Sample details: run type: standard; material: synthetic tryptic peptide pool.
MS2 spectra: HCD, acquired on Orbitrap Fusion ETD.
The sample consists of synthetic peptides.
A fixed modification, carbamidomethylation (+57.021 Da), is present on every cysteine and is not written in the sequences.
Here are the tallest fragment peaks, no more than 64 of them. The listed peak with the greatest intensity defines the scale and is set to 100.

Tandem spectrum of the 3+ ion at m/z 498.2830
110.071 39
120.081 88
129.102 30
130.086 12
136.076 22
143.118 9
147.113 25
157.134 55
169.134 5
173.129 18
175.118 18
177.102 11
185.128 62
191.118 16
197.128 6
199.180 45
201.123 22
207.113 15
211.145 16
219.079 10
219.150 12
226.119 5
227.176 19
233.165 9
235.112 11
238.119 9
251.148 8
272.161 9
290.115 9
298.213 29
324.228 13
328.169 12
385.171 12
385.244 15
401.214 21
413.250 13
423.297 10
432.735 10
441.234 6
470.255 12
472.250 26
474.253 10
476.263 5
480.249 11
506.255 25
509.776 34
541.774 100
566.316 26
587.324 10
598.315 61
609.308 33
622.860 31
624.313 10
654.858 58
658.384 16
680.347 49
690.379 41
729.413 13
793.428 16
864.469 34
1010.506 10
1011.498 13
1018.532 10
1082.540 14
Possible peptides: {"IALIAM[Oxidation]AIAHAPER": "99%"}
Elemental formula: C66H113N19O18S | Cleavages seen: 12 of 13 | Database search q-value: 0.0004 | Termini: one end was not made by the enzyme
Fragment matches: y10 2+ (541.774), b2 (185.128), y11 2+ (598.315), y12 2+ (654.858), a2 (157.134), y6 (680.347), internal LI-CO (199.180), y13 2+ (690.379), imm. H (110.071), y8 (864.469), y10-CH4SO 2+ (509.776), y5 (609.308), y12-CH4SO 2+ (622.860), b3 (298.213), y11-CH4SO 2+ (566.316), y4 (472.250), y9 2+ (506.255), y3 (401.214), internal LI (227.176), y1 (175.118), y13-CH4SO 2+ (658.384), y7 (793.428), y10 (1082.540), y9 (1011.498), internal AM[Oxidation] (219.079), y10-CH4SO (1018.532), y8 2+ (432.735), y9-CH4SO 2+ (474.253), internal AM[Oxidation]A (290.115)